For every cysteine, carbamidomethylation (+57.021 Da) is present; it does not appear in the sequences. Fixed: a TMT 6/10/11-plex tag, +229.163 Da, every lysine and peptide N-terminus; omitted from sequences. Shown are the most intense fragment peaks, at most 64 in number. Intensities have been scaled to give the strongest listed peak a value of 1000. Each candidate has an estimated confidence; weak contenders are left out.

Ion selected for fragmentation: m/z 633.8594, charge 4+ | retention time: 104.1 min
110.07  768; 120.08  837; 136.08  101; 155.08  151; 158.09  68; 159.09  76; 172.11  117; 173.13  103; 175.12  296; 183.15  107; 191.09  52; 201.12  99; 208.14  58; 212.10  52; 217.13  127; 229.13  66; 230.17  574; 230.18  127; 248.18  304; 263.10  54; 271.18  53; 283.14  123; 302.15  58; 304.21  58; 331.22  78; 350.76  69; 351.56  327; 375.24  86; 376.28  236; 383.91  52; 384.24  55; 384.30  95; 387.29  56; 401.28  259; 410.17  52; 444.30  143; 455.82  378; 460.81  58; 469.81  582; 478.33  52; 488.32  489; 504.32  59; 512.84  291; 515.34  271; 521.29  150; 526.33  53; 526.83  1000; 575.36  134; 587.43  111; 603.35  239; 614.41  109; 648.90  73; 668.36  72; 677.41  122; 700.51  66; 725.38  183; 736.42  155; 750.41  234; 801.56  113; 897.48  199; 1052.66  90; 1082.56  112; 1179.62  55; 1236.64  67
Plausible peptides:
1. KITHNPFGPGQFFDLSIR, 99%
Mods: only the fixed ones | Molecular formula: C113[13C]8H184N28[15N]2O29 | Theoretical neutral mass: 2531.4055 Da | Precursor mass error: +1.2 ppm | Cleavages seen: 15 of 17 | Species: Homo sapiens | Measured neutral mass: 2531.408 Da | Order taken from the database: G10-Q11, S16-I17
Fragment ions: 110.07 is immonium H | 120.08 is immonium F | 155.08 is int. GP | 158.09 is y1-NH3+ | 173.13 is int. LS-CO | 175.12 is y1+ | 201.12 is int. LS | 212.10 is int. NP | 230.17 is cleaved tag | 263.10 is int. FD | 271.18 is y2-NH3+ | 283.14 is int. PGQ | 302.15 is int. PFG | 350.76 is b2++ | 351.56 is b5+++ | 375.24 is y3+ | 383.91 is b6+++ | 384.24 is b6+++ M+1 | 401.28 is b3++ | 410.17 is int. FFD | 460.81 is b4-H2O++ | 469.81 is b4++ | 488.32 is y4+ | 526.83 is b5++ | 575.36 is b6++ | 587.43 is b1+ | 603.35 is y5+ | 648.90 is b7++ | 677.41 is b8++ | 700.51 is b2+ | 750.41 is y6+ | 801.56 is b3+ | 897.48 is y7+ | 1052.66 is b5+ | 1082.56 is y9+ | 1179.62 is y10+ | 1236.64 is y11+

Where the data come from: The sample was obtained from Homo sapiens. Recorded for this sample: run type: fraction series; material: cells; fraction: 8. Proteins were subjected to digestion with trypsin. Instrument used: Q Exactive HF. Fragmentation used: HCD.